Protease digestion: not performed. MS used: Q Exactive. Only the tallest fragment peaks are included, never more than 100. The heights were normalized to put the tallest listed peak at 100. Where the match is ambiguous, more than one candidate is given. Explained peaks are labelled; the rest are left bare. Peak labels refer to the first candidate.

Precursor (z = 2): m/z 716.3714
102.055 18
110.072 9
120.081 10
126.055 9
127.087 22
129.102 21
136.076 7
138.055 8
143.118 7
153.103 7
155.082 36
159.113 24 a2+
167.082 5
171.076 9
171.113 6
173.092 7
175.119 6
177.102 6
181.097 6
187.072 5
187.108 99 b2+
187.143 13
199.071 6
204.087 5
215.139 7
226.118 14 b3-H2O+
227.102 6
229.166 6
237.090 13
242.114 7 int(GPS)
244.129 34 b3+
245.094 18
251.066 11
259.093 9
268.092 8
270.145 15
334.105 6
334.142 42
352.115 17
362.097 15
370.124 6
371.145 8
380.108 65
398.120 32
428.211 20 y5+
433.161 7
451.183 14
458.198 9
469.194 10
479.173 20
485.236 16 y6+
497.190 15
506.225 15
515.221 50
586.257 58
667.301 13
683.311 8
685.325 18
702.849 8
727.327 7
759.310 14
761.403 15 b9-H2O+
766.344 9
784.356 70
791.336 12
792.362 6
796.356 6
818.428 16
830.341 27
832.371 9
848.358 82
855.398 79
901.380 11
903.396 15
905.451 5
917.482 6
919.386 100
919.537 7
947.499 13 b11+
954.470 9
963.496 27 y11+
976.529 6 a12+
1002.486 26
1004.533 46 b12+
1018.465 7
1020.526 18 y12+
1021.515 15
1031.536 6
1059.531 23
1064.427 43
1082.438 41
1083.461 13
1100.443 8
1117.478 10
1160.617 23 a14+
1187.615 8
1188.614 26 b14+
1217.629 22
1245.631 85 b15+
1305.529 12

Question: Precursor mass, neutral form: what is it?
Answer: It comes to 1430.728 Da, via (m/z − 1.00728) × 2.

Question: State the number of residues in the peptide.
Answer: It has 17 residues.

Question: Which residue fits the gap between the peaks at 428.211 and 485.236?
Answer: The match is glycine (G): gap 57.025, residue mass 57.021.

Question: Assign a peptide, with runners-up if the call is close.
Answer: {"SVGPAGPRGPAGPSGPA": "firm, 99%"}

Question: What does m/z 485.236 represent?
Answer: m/z 485.236 represents y6+, namely the last 6 residues (GPSGPA), charge 1+.

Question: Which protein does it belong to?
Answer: Collagen alpha-2(I) chain (COL1A2, P08123), residues 1046 to 1062.

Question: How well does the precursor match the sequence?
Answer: The calculated m/z is 716.3706, so the error is +1.1 ppm.